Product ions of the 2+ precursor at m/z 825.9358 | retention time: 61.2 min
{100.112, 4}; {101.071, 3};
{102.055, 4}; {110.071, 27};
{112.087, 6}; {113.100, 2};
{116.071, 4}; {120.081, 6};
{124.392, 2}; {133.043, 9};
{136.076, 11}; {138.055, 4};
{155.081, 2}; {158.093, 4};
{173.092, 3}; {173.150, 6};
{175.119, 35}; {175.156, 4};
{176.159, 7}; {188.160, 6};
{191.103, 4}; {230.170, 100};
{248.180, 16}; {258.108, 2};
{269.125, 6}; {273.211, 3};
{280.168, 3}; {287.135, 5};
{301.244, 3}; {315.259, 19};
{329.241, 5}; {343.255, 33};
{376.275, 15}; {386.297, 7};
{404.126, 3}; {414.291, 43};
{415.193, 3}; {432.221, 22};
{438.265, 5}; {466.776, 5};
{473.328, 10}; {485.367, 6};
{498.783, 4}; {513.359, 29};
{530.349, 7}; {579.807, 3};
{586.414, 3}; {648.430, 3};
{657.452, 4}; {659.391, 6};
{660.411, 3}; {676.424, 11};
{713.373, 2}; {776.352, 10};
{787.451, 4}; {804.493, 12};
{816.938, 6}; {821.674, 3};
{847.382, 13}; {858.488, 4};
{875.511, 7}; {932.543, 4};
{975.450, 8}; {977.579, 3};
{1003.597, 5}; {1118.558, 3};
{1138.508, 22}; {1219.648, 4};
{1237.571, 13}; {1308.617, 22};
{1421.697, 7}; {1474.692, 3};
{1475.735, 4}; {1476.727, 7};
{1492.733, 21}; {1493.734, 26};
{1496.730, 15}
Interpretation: [TMT6plex]-LAVYQAGASEGAER
Probability: 0.99
Alternative assignments: -
Modifications: a TMT 6/10/11-plex tag on the N-terminus
Molecular formula: C68[13C]4H116N19[15N]O24
Calculated monoisotopic mass: 1649.8576 Da
Mass error: -0.3 ppm
Matched intensity: 62%
Cleavages seen: 9 of 13
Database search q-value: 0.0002
Precursor neutral mass: 1649.857 Da
Order taken from the database: A8-E10, G11-E13
Fragment annotation: y1 at 175.119, y4 at 432.221, y8 at 776.352, y9 at 847.382, y10 at 975.450, y11 at 1138.508, y12 at 1237.571, y13 at 1308.617, b1 at 343.255, b2 at 414.291, b3 at 513.359, b4 at 676.424, b5 at 804.493, b6 at 875.511, b7 at 932.543, b10 at 1219.648, y1-NH3 at 158.093, y2-NH3 at 287.135, y4-NH3 at 415.193, b5-NH3 at 787.451, b6-NH3 at 858.488, a1 at 315.259, a2 at 386.297, a3 at 485.367, a4 at 648.430, parent-H2O(2+) at 816.938, EGA internal at 258.108, imm(Q) at 101.071, imm(E) at 102.055, imm(R-NH3) at 112.087, imm(Y) at 136.076, intact tag at 230.170

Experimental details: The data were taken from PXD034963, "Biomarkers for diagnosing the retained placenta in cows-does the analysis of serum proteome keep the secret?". Sample origin: Bos taurus. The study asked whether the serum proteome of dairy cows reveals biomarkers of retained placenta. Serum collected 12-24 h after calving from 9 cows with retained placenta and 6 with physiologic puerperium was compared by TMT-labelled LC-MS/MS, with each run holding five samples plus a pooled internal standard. The sample: material: serum; time: 12-24 h after calving; mixed groups: retained placenta and physiologic puerperium samples plus pooled internal standard. The protease used was trypsin. Run on Q Exactive.